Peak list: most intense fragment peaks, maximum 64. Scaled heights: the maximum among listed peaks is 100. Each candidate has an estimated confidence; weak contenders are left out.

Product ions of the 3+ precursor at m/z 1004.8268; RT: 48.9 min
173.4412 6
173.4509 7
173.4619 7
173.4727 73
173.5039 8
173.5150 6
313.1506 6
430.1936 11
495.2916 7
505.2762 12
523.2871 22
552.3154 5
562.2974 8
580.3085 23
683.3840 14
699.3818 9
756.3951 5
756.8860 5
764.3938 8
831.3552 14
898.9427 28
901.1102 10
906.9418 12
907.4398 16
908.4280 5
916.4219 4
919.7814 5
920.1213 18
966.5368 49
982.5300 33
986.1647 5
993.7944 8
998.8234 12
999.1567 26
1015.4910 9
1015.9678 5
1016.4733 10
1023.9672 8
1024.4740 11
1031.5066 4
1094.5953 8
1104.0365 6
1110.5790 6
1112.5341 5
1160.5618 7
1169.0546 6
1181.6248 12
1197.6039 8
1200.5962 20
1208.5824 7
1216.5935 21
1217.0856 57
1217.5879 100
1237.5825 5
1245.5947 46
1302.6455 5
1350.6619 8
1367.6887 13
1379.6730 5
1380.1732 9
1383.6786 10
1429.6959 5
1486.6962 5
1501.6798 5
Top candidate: GPTGPIGP(+15.99)P(+15.99)GPAGQP(+15.99)GDKGESGAP(+15.99)GLP(+15.99)GIAGP(+15.99)R
Estimated confidence: outside chance, 30%
Runners-up: GPTGPIGP(+15.99)P(+15.99)GP(+15.99)AGQP(+15.99)GDKGESGAP(+15.99)GLP(+15.99)GIAGPR (outside chance, 5%)
These differ only in where the modification sits.
Annotated peaks for the first candidate:
173.4412 6 ?
173.4509 7 ?
173.4619 7 ?
173.4727 73 ?
173.5039 8 ?
173.5150 6 ?
313.1506 6 b4
430.1936 11 int DKGE
495.2916 7 a6
505.2762 12 b6-H2O
523.2871 22 b6
552.3154 5 a7
562.2974 8 b7-H2O
580.3085 23 b7
683.3840 14 ?
699.3818 9 y7
756.3951 5 y16 2+
756.8860 5 ?
764.3938 8 ?
831.3552 14 ?
898.9427 28 y19 2+
901.1102 10 ?
906.9418 12 ?
907.4398 16 ?
908.4280 5 b20 2+
916.4219 4 ?
919.7814 5 y30 3+
920.1213 18 ?
966.5368 49 ?
982.5300 33 y10
986.1647 5 ?
993.7944 8 ?
998.8234 12 prec-H2O 3+
999.1567 26 prec-NH3 3+
1015.4910 9 ?
1015.9678 5 b23 2+
1016.4733 10 b23 2+ iso1
1023.9672 8 ?
1024.4740 11 ?
1031.5066 4 b12
1094.5953 8 ?
1104.0365 6 y24 2+
1110.5790 6 y12
1112.5341 5 ?
1160.5618 7 y25 2+
1169.0546 6 ?
1181.6248 12 ?
1197.6039 8 ?
1200.5962 20 ?
1208.5824 7 ?
1216.5935 21 b14
1217.0856 57 y26 2+
1217.5879 100 y26 2+ iso1
1237.5825 5 ?
1245.5947 46 y27 2+
1302.6455 5 ?
1350.6619 8 y29 2+
1367.6887 13 ?
1379.6730 5 ?
1380.1732 9 ?
1383.6786 10 y15
1429.6959 5 y31 2+
1486.6962 5 ?
1501.6798 5 b17

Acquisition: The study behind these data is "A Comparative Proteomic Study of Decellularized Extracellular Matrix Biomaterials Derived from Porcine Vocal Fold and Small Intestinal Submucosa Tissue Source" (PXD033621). organism=Sus scrofa. Conditions of this sample: material: small intestinal submucosa; treatment: decellularized (commercial). Peptides were generated by digestion with trypsin. Mass spectrometer: Orbitrap Fusion.